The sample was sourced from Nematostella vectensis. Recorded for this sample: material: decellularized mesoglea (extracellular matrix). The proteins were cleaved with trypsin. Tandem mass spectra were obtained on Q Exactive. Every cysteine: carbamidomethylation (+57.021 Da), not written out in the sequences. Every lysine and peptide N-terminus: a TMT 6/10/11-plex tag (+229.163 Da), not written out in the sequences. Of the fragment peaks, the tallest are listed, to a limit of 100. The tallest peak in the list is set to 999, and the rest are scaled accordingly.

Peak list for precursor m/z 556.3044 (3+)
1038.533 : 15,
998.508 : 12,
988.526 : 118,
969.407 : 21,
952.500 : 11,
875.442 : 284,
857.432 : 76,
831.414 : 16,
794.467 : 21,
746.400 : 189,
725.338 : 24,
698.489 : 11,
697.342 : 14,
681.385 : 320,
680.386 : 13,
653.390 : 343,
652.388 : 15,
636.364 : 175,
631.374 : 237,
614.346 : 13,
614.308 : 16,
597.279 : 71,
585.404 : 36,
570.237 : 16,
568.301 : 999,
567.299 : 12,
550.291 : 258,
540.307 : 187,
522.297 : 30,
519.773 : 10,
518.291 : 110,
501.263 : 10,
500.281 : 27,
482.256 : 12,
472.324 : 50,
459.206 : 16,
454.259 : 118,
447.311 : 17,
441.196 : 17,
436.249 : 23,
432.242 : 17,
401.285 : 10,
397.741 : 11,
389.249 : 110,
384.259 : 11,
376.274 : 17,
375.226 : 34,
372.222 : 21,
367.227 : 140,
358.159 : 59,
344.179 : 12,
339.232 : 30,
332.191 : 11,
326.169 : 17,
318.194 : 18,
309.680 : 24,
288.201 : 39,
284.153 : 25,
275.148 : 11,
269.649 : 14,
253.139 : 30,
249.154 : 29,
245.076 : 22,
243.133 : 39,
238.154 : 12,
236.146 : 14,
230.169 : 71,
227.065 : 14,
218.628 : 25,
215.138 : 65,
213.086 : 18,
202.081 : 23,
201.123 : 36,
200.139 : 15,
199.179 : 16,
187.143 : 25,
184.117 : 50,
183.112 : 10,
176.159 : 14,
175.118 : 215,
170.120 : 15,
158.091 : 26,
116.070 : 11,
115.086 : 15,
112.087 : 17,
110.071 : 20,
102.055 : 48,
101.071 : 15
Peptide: HDDQEDLLALLR, 0.99
PTMs: only the fixed ones | Elemental formula: C69[13C]4H120N19[15N]O24 | Theoretical neutral mass: 1665.8889 Da | Intensity explained: 20% | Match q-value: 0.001 | Protein's organism: Nematostella vectensis | Observed mass: 1665.891 Da | Residues the ladder does not order: E5-D6
Peaks accounted for: 175.118 is y1 +R, 288.201 is y2 +L, 401.285 is y3 +L, 472.324 is y4 +A, 585.404 is y5 +L, 698.489 is y6 +L, 367.227 is b1 +H, 184.117 is b1²⁺, 482.256 is b2 +D, 597.279 is b3 +D, 725.338 is b4 +Q, 969.407 is b6 +ED, 158.091 is y1-NH3, 384.259 is y3-NH3, 339.232 is a1, 454.259 is a2, 697.342 is a4, 358.159 is EDL internal, 101.071 is Imm-Q, 102.055 is Imm-E, 110.071 is Imm-H, 112.087 is Imm-R-NH3, 230.169 is intact tag